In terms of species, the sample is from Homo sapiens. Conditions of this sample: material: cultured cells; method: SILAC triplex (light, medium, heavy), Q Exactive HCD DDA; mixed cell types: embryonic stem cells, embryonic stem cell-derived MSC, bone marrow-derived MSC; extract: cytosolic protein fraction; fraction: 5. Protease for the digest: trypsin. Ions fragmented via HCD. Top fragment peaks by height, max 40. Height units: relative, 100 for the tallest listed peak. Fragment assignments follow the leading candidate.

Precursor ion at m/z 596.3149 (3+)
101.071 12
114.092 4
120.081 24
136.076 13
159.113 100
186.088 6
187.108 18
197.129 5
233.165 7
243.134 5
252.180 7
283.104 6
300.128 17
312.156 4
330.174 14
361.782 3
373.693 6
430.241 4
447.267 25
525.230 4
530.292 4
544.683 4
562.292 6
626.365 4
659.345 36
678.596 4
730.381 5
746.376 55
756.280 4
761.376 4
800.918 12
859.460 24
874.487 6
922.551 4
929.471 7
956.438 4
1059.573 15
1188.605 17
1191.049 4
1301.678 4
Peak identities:
- 447.267: y4
- 562.292: y5 +D
- 659.345: y6 +P
- 330.174: y6²⁺
- 746.376: y7 +S
- 373.693: y7²⁺
- 859.460: y8 +I
- 1059.573: y10 +SL
- 530.292: y10²⁺
- 1188.605: y11 +E
- 800.918: y15²⁺
- 187.108: b2 +SV
- 159.113: a2
- 186.088: int(GQ)
- 243.134: int(IE)
- 300.128: int(NGQ)
- 101.071: immonium Q
Ranking:
#1 SVNGQIESLISPDGSRK	almost certain
Molecular formula: C74H127N23O28 | Error: +0.4 ppm | Bonds covered: 8 of 16 | From protein: Collagen alpha-1(III) chain (COL3A1, P02461) | Location: 1240-1256 | Order taken from the database: S1-V2, N3-I6, S8-L9, G14-K17